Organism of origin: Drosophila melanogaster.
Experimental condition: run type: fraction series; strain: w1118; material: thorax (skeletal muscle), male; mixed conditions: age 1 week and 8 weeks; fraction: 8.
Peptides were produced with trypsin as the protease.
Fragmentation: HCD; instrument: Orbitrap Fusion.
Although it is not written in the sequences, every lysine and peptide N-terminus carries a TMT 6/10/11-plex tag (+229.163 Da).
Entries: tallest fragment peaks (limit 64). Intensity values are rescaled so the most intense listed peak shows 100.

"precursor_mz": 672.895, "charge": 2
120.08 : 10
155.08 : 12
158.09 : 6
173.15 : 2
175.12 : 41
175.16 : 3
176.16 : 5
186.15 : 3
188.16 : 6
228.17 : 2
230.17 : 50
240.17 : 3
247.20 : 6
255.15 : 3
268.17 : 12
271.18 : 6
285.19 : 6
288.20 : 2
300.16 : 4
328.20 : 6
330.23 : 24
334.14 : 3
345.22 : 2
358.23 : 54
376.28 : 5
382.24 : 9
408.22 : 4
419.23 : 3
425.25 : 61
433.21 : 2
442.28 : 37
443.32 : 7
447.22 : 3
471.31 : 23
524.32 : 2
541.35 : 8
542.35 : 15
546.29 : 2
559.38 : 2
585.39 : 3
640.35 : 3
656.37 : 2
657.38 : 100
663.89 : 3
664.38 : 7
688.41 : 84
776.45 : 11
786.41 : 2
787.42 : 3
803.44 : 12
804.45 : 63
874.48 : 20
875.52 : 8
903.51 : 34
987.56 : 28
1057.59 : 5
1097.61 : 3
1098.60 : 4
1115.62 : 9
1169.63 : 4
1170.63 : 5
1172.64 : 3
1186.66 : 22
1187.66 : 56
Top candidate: QLADFVPGLR (0.99)
Formula: C59[13C]4H102N15[15N]O16
Monoisotopic mass: 1343.7764 Da
Share of listed intensity explained: 82%
Cleavages seen: 9 of 9
Order taken from the database: none
Assignments: 120.08 immonium F | 155.08 internal PG | 158.09 y1-NH3+ | 175.12 y1+ | 230.17 cleaved tag | 268.17 internal PGL | 271.18 y5++ | 288.20 y2+ | 300.16 internal LAD | 328.20 y3-NH3+ | 330.23 a1+ | 334.14 internal ADF | 345.22 y3+ | 358.23 b1+ | 425.25 y4-NH3+ | 433.21 internal ADFV | 442.28 y4+ | 443.32 a2+ | 447.22 internal LADF | 471.31 b2+ | 524.32 y5-NH3+ | 541.35 y5+ | 542.35 b3+ | 640.35 b4-NH3+ | 657.38 b4+ | 663.89 precursor-H2O++ | 664.38 precursor-NH3++ | 688.41 y6+ | 776.45 a5+ | 786.41 y7-NH3+ | 787.42 b5-NH3+ | 803.44 y7+ | 804.45 b5+ | 874.48 y8+ | 875.52 a6+ | 903.51 b6+ | 987.56 y9+ | 1057.59 b8+